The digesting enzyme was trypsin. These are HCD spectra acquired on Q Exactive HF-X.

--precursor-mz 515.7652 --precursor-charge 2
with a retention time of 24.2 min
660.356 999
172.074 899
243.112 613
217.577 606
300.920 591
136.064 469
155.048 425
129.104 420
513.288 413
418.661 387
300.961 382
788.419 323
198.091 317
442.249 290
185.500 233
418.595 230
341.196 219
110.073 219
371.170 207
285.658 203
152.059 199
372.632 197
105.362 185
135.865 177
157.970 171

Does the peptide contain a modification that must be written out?
No, there is none to report.

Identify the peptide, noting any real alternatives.
GNAQFATHGK (confidence 99%)

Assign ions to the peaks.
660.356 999 y6
172.074 899 b2
243.112 613 b3
217.577 606 ?
300.920 591 ?
136.064 469 ?
155.048 425 b2-NH3
129.104 420 y1-H2O
513.288 413 y5
418.661 387 ?
300.961 382 ?
788.419 323 y7
198.091 317 ?
442.249 290 y4
185.500 233 ?
418.595 230 ?
341.196 219 y3
110.073 219 imm. H
371.170 207 b4
285.658 203 ?
152.059 199 ?
372.632 197 ?
105.362 185 ?
135.865 177 ?
157.970 171 ?

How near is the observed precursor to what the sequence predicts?
Expected m/z 515.7569; deviation +16.1 ppm.

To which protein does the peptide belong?
lipoate--protein ligase (lplJ, A0A1D2LUD1, Brochothrix thermosphacta), residues 134 to 143.